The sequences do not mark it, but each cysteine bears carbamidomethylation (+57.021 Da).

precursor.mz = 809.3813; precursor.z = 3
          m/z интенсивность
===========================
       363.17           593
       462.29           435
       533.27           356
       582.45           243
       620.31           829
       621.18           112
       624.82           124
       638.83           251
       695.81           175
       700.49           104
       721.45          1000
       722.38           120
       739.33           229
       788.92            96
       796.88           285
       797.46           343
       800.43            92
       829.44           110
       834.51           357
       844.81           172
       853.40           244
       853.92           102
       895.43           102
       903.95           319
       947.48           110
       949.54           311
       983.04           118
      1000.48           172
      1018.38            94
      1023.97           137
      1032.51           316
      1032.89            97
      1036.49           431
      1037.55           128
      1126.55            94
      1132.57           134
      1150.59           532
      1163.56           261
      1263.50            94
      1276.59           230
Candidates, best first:
#1 LRDWEEGNYLNSDLTSAVGMR (confidence 0.99)
Mods: none; Formula: C103H160N30O36S; Calculated mass: 2425.1332 Da; Intensity explained: 87%; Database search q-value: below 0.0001; From protein: AMP-dependent synthetase/ligase domain-containing protein (AB1Y20_002949, A0AB34JAL9); Position in protein: 460-480; Organism: Prymnesium parvum; Residues the ladder does not order: L1-E5, G7-N8, G19-M20
Labelled peaks:
y3	363.17
y4	462.29
y5	533.27
b9++	582.45
y6	620.31
y6 isotope	621.18
b10++	638.83
b11++	695.81
b5	700.49
y7	721.45
y7 isotope	722.38
b12++	739.33
b13++	796.88
b6	829.44
y8	834.51
b14++	853.40
b15++	903.95
b16++	947.48
y9	949.54
b17++	983.04
b8	1000.48
b18-NH3++ or b18-H2O++	1023.97
b18++	1032.51
y10	1036.49
y10 isotope	1037.55
b20++	1126.55
y11-H2O	1132.57
y11	1150.59
b9	1163.56
b10	1276.59

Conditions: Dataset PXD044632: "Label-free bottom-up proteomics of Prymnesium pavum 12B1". The sample was taken from Prymnesium parvum. The sample: strain: 12B1; material: lyophilized cell pellet; extract: tryptic peptides (urea/SDS lysate). Proteins were proteolysed with trypsin. Acquisition details: instrument Orbitrap Fusion, fragmentation CID. Fragments were measured at unit resolution, so match them within 0.5 m/z.